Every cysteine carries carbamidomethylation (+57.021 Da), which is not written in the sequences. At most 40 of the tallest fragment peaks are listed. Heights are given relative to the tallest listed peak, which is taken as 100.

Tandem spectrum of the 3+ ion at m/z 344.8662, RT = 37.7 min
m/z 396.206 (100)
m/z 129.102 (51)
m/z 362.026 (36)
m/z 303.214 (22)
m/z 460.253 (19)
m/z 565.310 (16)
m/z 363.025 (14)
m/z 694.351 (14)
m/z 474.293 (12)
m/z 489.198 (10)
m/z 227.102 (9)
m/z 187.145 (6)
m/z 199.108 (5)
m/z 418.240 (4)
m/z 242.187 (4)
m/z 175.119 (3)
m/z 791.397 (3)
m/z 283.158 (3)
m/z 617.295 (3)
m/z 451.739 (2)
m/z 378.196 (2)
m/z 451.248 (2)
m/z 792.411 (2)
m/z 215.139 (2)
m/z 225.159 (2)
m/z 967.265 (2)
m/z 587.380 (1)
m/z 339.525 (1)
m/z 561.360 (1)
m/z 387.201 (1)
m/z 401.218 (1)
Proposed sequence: LKPEFDKR (firm)
PTMs: none
Formula: C47H77N13O13
Explained intensity: 62%
Bonds covered: 7 of 7
Source protein: Peroxiredoxin PRX1, mitochondrial (PRX1, P34227)
Organism: Saccharomyces cerevisiae
Precursor neutral mass: 1031.577 Da
Residues the ladder does not order: none
Matched peaks:
175.119  y1
199.108  internal PE-28
225.159  b2-17
227.102  internal PE
242.187  b2
283.158  y4(2+)
303.214  y2
387.201  y6-18(2+)
396.206  y6(2+)
401.218  y3-17
418.240  y3
451.739  y7-17(2+)
460.253  y7(2+)
489.198  internal PEFD
565.310  y4
617.295  internal PEFDK
694.351  y5
791.397  y6

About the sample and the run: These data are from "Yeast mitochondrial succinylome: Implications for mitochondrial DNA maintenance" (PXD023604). Taxon: Saccharomyces cerevisiae. Sample conditions: material: mitochondria (mitoplasts); genotype: wild type; extract: anti-succinyllysine enrichment. Digest: trypsin. For these measurements the instrument was LTQ Orbitrap Elite and fragmentation was done by HCD.